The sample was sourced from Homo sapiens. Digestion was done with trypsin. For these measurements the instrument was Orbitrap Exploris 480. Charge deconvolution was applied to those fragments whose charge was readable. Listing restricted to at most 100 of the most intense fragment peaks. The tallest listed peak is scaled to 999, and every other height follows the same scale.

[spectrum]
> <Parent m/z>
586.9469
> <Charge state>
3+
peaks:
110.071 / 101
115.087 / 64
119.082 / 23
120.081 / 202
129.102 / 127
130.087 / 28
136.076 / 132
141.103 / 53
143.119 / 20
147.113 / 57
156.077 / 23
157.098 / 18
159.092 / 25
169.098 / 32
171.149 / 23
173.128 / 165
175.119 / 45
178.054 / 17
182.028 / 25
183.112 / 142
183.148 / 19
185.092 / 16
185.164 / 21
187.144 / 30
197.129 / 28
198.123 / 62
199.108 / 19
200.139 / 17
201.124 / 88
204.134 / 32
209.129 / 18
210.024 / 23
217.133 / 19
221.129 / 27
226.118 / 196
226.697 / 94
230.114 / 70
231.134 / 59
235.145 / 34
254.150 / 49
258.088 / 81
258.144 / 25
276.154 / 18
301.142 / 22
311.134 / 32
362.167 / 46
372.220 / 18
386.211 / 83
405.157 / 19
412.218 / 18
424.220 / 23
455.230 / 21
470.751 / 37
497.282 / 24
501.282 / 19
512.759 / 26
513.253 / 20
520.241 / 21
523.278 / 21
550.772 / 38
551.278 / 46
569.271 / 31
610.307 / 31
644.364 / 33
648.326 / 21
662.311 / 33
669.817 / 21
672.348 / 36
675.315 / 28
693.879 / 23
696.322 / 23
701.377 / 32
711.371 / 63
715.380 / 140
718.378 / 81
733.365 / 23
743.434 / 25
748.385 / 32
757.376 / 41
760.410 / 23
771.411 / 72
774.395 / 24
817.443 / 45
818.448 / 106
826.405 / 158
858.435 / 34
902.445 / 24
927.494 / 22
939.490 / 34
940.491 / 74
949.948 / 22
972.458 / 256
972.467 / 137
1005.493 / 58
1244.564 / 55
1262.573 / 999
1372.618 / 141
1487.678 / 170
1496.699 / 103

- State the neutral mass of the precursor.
  M = (m/z − 1.00728) × 3 = 1757.819 Da.

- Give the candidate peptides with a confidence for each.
  LSAPQPC[Carbamidomethyl]FTFSHPNR
Reliability: probable

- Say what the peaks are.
  y1	175.119
y3	386.211
y4	523.278
y5	610.307
y6	757.376
y7	858.435
y8	1005.493
y10	1262.573
y12	1487.678
b2	201.124
y10-H2O	1244.564
y11-H2O	1372.618
b2-H2O	183.112
b3-H2O	254.150
a2	173.128
internal-PC[Carbamidomethyl]F	405.157
immonium H	110.071
immonium F	120.081